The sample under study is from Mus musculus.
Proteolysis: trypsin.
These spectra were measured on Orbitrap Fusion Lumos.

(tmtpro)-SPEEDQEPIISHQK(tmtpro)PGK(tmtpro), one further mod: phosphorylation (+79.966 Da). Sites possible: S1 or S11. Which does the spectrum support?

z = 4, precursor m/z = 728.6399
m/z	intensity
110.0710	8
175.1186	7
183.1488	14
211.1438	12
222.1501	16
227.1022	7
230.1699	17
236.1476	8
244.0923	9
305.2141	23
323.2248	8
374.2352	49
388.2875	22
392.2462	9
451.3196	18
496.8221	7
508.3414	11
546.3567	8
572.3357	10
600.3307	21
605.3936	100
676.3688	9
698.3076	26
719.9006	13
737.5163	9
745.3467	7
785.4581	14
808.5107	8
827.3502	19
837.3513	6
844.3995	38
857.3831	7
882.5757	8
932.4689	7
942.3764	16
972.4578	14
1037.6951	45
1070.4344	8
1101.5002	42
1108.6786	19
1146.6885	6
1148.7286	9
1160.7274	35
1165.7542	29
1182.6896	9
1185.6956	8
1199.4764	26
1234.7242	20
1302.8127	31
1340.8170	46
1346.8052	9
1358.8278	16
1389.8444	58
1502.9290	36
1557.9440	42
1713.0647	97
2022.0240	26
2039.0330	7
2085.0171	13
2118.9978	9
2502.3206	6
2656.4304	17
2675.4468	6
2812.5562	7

Modification site S1, peptide (tmtpro)-S(ph)PEEDQEPIISHQK(tmtpro)PGK(tmtpro). Agreement with y7 at 1389.8444, y8 at 1502.9290 and y10 at 1713.0647 is found for S1 but not for S11.

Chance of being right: 99%
Assigned peaks: 110.0710 -> immonium H; 183.1488 -> int PI-CO; 211.1438 -> int PI; 227.1022 -> int PE; 244.0923 -> int DQ; 305.2141 -> tag ion; 451.3196 -> y1; 508.3414 -> y2; 600.3307 -> b3-H3PO4; 605.3936 -> y3; 698.3076 -> b3; 785.4581 -> int SHQK(tmtpro); 808.5107 -> y9++; 827.3502 -> b4; 844.3995 -> b5-H3PO4; 942.3764 -> b5; 972.4578 -> b6-H3PO4; 1037.6951 -> y4; 1070.4344 -> b6; 1101.5002 -> b7-H3PO4; 1148.7286 -> y5-NH3; 1165.7542 -> y5; 1199.4764 -> b7; 1302.8127 -> y6; 1389.8444 -> y7; 1502.9290 -> y8; 1713.0647 -> y10